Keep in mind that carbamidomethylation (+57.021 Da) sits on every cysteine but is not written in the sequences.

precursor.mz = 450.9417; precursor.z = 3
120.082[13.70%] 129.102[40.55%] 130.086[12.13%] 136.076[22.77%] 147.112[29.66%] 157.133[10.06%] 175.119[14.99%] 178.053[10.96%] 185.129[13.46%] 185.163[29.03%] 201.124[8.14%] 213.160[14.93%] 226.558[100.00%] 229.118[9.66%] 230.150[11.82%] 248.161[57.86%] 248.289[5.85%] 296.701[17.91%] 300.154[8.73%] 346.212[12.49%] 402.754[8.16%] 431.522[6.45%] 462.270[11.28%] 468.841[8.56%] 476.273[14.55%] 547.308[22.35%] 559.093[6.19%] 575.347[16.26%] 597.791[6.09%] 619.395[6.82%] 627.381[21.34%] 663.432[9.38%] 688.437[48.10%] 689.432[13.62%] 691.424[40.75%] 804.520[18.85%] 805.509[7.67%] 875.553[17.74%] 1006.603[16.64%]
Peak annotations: 248.161 [y2+], 691.424 [b7+], 129.102 [y1-H2O+], 147.112 [y1+], 547.308 [y5+], 627.381 [y12++], 804.520 [b8+], 875.553 [b9+], 476.273 [y4+], 346.212 [b7++], 130.086 [y1-NH3+], 230.150 [y2-H2O+], 663.432 [a7+], 300.154 [int. ALD], 402.754 [b8++]
Leading candidate: PGIRPVAIALDTK [0.99]
Modifications: none
Elemental formula: C61H107N17O17
Theoretical neutral mass: 1349.8031 Da
Matched intensity: 44%
Cleavages seen: 6 of 12
Protein match: Pyruvate kinase (FOMPIDRAFT_87594, S8EID1)
Neutral mass: 1349.803 Da
Specificity: one end was not made by the enzyme
Order taken from the database: G2-A7, L10-D11

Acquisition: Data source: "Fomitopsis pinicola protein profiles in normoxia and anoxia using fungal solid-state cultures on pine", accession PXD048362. The origin of the sample is Fomitopsis pinicola. Protease used: trypsin. Instrument | Orbitrap Exploris 480.